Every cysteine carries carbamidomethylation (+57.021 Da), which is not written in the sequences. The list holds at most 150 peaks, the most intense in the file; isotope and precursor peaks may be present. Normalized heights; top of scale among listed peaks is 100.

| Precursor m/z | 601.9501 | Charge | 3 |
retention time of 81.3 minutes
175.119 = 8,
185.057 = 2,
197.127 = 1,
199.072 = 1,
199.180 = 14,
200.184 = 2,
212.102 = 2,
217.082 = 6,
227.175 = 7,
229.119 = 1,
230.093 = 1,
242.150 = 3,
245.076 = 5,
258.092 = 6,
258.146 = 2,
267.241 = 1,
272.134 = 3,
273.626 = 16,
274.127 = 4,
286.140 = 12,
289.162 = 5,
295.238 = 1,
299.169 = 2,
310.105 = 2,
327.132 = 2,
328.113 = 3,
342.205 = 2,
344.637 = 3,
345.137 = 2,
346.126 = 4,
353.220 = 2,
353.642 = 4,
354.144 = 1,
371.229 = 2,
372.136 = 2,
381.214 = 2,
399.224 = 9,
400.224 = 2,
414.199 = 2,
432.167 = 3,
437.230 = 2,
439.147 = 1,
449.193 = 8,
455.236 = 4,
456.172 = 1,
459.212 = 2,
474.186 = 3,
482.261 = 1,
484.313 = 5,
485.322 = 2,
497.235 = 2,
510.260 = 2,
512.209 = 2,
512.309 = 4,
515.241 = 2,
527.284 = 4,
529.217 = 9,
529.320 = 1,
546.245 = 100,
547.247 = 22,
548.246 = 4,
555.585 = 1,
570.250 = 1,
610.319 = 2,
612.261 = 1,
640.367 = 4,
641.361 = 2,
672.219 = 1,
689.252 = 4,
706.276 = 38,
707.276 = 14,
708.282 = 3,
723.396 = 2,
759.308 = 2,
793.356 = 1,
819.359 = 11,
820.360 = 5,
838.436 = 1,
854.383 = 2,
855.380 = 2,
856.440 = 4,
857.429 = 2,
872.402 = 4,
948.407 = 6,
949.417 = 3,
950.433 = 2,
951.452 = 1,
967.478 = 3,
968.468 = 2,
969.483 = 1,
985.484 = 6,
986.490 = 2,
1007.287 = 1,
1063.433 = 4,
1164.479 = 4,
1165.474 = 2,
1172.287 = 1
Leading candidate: ILDGLQTDELCPCNR, near certain
Modifications: only the fixed ones; Chemical formula: C73H122N22O27S2; Monoisotopic mass: 1802.8291 Da; Precursor error: -0.4 ppm; Backbone bonds with an ion: 13 of 14; Species: Cupriavidus metallidurans; Neutral mass: 1802.828 Da; Order not fixed by the main ion series: none
Fragment assignments: [(546.245, "y4"), (706.276, "y5"), (547.247, "y4 iso1"), (273.626, "y4 2+"), (707.276, "y5 iso1"), (199.180, "a2"), (286.140, "internal-LDG"), (819.359, "y6"), (399.224, "b4"), (529.217, "y4-NH3"), (175.119, "y1"), (449.193, "y3"), (227.175, "b2"), (258.092, "internal-CP"), (217.082, "internal-TD"), (985.484, "b9"), (948.407, "y7"), (484.313, "a5"), (820.360, "y6 iso1"), (245.076, "internal-DE"), (289.162, "y2"), (548.246, "y4 iso2"), (274.127, "y4 2+ iso1"), (353.642, "y5 2+"), (512.309, "b5"), (640.367, "b6"), (1063.433, "y8"), (689.252, "y5-NH3"), (856.440, "b8"), (1164.479, "y9"), (346.126, "internal-TDE"), (949.417, "y7 iso1"), (967.478, "b9-H2O"), (474.186, "internal-QTDE"), (328.113, "internal-TDE-H2O"), (272.134, "y2-NH3"), (432.167, "y3-NH3"), (708.282, "y5 iso2"), (242.150, "internal-LQ"), (371.229, "a4"), (986.490, "b9 iso1"), (372.136, "internal-PCN"), (1165.474, "y9 iso1"), (342.205, "b3"), (299.169, "internal-GLQ"), (459.212, "internal-TDEL"), (414.199, "internal-DGLQ"), (400.224, "b4 iso1"), (200.184, "a2 iso1"), (381.214, "b4-H2O"), (838.436, "b8-H2O"), (229.119, "internal-LD"), (354.144, "y5 2+ iso1"), (199.072, "internal-TD-H2O")]

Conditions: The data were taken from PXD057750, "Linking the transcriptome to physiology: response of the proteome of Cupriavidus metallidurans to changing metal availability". The sample was obtained from Cupriavidus metallidurans CH34. Experimental condition: medium: Tris-buffered mineral salt medium with sodium gluconate. Digestion protease: trypsin. Recorded with HCD fragmentation (instrument: Orbitrap Exploris 480).